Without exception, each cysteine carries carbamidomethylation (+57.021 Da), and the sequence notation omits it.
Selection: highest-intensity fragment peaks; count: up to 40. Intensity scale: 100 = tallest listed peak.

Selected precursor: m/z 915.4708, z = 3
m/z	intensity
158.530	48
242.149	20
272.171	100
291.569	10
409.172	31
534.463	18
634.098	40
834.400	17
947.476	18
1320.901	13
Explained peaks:
272.171	y2 +PR
409.172	b4
834.400	b9
947.476	b10 +L
Call: TGSYPAGSLLRQSPQPRHTFYAGPR
How sure: uncertain, 60%
Alternative assignments: something else - uncertain, 40%
Precursor neutral mass: 2743.391 Da

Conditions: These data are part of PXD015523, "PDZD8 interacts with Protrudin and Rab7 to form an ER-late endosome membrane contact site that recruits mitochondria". This sample is of Homo sapiens origin. Sample conditions: strain: HCT116; material: cells; treatment: DSP crosslinking; extract: immunoprecipitation, on-bead tryptic digest. The proteins were cleaved with trypsin. Run on Q Exactive Plus. Charge deconvolution was applied to those fragments whose charge was readable.